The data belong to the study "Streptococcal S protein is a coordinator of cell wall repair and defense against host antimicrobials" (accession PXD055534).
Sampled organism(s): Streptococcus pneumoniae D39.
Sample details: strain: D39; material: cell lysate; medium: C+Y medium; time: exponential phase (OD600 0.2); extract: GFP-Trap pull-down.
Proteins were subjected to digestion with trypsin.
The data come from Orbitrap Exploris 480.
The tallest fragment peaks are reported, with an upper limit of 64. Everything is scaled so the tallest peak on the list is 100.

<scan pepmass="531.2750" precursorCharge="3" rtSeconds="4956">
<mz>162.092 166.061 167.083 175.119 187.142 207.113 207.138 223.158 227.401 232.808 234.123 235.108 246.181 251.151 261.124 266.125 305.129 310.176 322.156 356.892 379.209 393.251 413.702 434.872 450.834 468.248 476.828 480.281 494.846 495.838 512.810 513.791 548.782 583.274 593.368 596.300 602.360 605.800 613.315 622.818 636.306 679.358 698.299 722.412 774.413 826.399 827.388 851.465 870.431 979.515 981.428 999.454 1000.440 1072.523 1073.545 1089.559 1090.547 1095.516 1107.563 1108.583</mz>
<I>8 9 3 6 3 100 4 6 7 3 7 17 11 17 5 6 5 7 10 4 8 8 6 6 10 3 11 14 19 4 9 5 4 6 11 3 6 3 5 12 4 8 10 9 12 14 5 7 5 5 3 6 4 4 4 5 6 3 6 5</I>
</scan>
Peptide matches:
* SFIHQQEEISFVK (99%)
Mods: none
Elemental formula: C73H110N18O22
Precursor error: -0.7 ppm
Bond coverage: 10 of 12
Order not shown by the fragments: S1-F2, V12-K13
Peak identities: 207.113 a2 | 235.108 b2 | 251.151 internal-IH | 480.281 y4 | 622.818 y10^2+ | 246.181 y2 | 593.368 y5 | 722.412 y6 | 393.251 y3 | 379.209 internal-IHQ | 679.358 y11^2+ | 234.123 b4-18^2+ | 851.465 y7 | 1107.563 y9 | 1090.547 y9-17 | 266.125 internal-HQ | 999.454 b8 | 223.158 internal-IH-28 | 979.515 y8 | 613.315 b5 | 1089.559 y9-18 | 1095.516 b9-17 | 981.428 b8-18